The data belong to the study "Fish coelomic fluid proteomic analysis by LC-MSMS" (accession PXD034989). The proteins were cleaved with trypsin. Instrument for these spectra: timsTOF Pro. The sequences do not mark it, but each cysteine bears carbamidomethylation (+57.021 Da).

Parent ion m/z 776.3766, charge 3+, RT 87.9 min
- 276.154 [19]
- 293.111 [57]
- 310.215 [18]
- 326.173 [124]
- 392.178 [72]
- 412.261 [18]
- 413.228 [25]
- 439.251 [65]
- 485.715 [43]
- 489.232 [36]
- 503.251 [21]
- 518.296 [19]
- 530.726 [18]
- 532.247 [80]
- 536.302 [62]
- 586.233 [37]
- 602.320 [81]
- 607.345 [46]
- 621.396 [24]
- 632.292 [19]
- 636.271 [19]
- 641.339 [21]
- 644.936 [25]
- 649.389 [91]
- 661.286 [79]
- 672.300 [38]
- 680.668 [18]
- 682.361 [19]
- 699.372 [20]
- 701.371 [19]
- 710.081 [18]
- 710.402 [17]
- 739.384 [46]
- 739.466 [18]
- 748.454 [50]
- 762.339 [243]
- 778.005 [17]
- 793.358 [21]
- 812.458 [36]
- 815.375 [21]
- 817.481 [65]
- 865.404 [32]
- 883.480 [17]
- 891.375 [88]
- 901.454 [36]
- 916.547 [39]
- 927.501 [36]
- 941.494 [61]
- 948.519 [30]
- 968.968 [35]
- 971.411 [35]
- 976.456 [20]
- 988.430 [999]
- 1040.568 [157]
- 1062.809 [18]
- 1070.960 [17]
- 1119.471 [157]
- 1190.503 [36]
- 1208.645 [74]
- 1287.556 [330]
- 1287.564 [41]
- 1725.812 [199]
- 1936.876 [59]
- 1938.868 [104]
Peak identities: y4 = 532.25, y5 = 661.29, y6 = 762.34, y7 = 891.38, y8 = 988.43, y9 = 1119.47, y10 = 1190.50, y11 = 1287.56, y15 = 1725.81, b2 = 293.11, b3 = 392.18, b4 = 489.23, b5 = 602.32, b6 = 699.37, b7 = 812.46, b8 = 927.50, b9 = 1040.57, b11 = 1208.65, y8-NH3 = 971.41, y8-H2O^2 = 485.72, EVP internal = 326.17, PETEE internal = 586.23, PLDLPA internal = 607.35, PIPLDL internal = 649.39
Best candidate: YEVPIPLDLPAMPETEENNR, confident, 99%
Modifications: none; Share of listed intensity explained: 65%; Neutral mass: 2326.108 Da